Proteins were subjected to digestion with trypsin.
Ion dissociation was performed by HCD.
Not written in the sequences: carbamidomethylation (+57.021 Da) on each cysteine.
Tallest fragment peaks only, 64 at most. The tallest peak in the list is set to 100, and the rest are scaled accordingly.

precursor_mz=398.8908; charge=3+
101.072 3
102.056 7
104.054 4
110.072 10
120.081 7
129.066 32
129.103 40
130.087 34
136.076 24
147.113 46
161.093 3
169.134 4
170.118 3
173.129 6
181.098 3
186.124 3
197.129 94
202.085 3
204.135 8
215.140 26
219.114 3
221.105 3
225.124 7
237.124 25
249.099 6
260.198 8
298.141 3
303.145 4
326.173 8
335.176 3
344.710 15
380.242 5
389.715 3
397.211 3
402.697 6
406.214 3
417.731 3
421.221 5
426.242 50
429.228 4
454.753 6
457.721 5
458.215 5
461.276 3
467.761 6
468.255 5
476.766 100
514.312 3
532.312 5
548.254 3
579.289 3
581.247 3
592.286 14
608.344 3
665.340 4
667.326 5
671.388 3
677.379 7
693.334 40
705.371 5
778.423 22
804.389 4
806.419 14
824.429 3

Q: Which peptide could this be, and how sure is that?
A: EITYRASNIK
P(correct): 99%

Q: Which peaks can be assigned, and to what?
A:
147.113	y1
260.198	y2
461.276	y4
532.312	y5
344.710	y6^2+
426.242	y7^2+
476.766	y8^2+
129.103	y1-H2O
130.087	y1-NH3
671.388	y6-NH3
417.731	y7-NH3^2+
467.761	y8-H2O^2+
468.255	y8-NH3^2+
225.124	b2-H2O
326.173	b3-H2O
804.389	b7-NH3
402.697	b7-NH3^2+
102.056	a1
215.140	a2
421.221	TYR internal
136.076	Y immonium

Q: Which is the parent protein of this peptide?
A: FACT complex subunit SPT16 (SUPT16H, Q9Y5B9), residues 597 to 606.

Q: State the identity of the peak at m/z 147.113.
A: The peak at m/z 147.113 is the ion y1, which here means the last residue (K), charge 1+.